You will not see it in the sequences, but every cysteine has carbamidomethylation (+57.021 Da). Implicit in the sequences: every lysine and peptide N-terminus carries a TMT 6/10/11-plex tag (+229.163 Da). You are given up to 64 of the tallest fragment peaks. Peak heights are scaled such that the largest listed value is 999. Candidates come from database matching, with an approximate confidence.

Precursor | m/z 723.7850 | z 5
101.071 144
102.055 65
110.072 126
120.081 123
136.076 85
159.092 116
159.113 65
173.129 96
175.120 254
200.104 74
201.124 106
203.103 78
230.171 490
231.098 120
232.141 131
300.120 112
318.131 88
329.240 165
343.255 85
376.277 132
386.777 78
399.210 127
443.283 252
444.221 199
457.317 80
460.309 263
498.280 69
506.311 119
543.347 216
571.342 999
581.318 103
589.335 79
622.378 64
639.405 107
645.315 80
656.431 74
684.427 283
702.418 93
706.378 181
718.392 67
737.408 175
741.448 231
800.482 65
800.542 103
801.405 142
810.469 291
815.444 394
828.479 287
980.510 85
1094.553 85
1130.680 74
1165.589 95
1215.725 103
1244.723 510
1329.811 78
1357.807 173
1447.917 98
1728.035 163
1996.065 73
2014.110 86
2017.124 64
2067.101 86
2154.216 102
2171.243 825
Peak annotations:
* 175.12 = y1 +R
* 399.21 = y3 +SH
* 498.28 = y4 +V
* 645.32 = y5 +M[Oxidation]
* 801.41 = y7 +GV
* 329.24 = b1 +V
* 443.28 = b2 +N
* 571.34 = b3 +Q
* 684.43 = b4 +I
* 741.45 = b5 +G
* 828.48 = b6 +S
* 581.32 = y5-CH4SO
* 737.41 = y7-CH4SO
* 980.51 = y9-CH4SO
* 1094.55 = y10-CH4SO
* 1165.59 = y11-CH4SO
* 810.47 = b6-H2O
* 543.35 = a3
* 656.43 = a4
* 800.48 = a6
* 300.12 = int(TES-H2O)
* 318.13 = int(TES)
* 589.34 = int(ACK)
* 702.42 = int(ACKL)
* 101.07 = Q immonium
* 102.06 = E immonium
* 110.07 = H immonium
* 159.09 = W immonium
* 230.17 = intact tag
Candidates:
1) VNQIGSVTESLQACKLAQANGWGVM[Oxidation]VSHR, 90%
Modifications: oxidation on M25; Elemental formula: C149[13C]8H258N44[15N]2O47S2; Precursor mass error: +0.6 ppm; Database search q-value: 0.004; Species: Homo sapiens; Precursor neutral mass: 3613.889 Da

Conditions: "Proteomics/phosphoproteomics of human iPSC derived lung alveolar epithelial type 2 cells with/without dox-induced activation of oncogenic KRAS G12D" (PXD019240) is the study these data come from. Species of origin: Homo sapiens. Conditions of this sample: strain: iPSC line with NKX2-1 GFP and SFTPC tdTomato reporters; material: iPSC-derived alveolar epithelial type 2 cells; genotype: doxycycline-inducible KRAS G12D in AAVS1; extract: whole proteome; tmt mix: doxycycline vs vehicle. Digested with trypsin. Run on Q Exactive HF-X. Processing: isotope clusters collapsed and converted to charge 1; other peaks left as measured.